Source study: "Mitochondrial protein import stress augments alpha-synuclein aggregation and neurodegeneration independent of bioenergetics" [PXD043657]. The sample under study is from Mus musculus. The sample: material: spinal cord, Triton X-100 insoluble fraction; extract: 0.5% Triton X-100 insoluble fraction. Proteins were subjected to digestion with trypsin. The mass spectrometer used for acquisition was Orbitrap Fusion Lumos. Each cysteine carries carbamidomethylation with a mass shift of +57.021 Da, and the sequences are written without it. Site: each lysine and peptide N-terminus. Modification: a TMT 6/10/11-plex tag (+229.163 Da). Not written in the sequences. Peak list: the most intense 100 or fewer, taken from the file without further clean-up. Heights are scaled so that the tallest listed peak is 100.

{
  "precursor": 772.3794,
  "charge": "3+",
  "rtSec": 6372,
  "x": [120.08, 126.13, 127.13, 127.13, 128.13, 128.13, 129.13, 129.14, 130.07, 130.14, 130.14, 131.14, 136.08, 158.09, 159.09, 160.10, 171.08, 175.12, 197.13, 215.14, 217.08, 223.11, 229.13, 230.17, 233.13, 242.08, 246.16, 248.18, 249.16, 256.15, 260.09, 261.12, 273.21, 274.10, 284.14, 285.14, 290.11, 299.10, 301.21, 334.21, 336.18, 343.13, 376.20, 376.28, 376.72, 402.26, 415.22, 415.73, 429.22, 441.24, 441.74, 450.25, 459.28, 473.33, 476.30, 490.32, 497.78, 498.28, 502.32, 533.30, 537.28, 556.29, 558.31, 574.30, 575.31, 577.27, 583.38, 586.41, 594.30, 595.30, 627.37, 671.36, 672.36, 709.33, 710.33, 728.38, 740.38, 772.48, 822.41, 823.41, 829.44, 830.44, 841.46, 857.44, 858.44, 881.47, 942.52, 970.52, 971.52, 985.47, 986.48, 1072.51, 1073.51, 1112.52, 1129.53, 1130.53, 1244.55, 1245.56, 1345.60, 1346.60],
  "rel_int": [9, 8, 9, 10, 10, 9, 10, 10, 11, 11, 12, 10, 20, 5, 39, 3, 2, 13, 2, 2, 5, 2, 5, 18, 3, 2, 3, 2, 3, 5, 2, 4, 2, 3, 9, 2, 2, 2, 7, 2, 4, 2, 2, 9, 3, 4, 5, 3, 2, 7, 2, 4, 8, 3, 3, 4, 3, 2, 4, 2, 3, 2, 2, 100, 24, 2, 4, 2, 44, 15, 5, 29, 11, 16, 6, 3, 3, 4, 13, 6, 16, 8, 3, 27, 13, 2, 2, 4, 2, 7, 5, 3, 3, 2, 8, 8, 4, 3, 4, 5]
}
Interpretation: ATGDPWLTDGSYLDGSGFAR, firm
Molecular formula: C100[13C]4H152N25[15N]O34; Monoisotopic mass: 2314.1069 Da; Error: +4.1 ppm; Explained intensity: 84%; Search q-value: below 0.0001
Annotation:
immonium F: 120.08
reporter: 126.13
reporter: 127.13
reporter: 127.13
reporter: 128.13
reporter: 128.13
reporter: 129.13
reporter: 129.14
reporter: 130.14
reporter: 130.14
reporter: 131.14
immonium Y: 136.08
y1-NH3+: 158.09
immonium W: 159.09
immonium W M+1: 160.10
y1+: 175.12
internal LT-H2O: 197.13
internal LT: 215.14
internal TD: 217.08
y2-NH3+: 229.13
tag ion: 230.17
internal DGS-H2O: 242.08
y2+: 246.16
internal PW-CO: 256.15
internal DGS: 260.09
a1+: 273.21
internal TGD: 274.10
internal PW: 284.14
internal PW M+1: 285.14
b1+: 301.21
y3-NH3+: 376.20
b2+: 402.26
y4+: 450.25
b3+: 459.28
y5+: 537.28
b4-H2O+: 556.29
b4+: 574.30
b4+ M+1: 575.31
y6-NH3+: 577.27
y6+: 594.30
y6+ M+1: 595.30
b5+: 671.36
b5+ M+1: 672.36
y7+: 709.33
y7+ M+1: 710.33
y8+: 822.41
y8+ M+1: 823.41
a6+: 829.44
a6+ M+1: 830.44
b6+: 857.44
b6+ M+1: 858.44
a7+: 942.52
b7+: 970.52
b7+ M+1: 971.52
y9+: 985.47
y9+ M+1: 986.48
y10+: 1072.51
y10+ M+1: 1073.51
y11+: 1129.53
y11+ M+1: 1130.53
y12+: 1244.55
y12+ M+1: 1245.56
y13+: 1345.60
y13+ M+1: 1346.60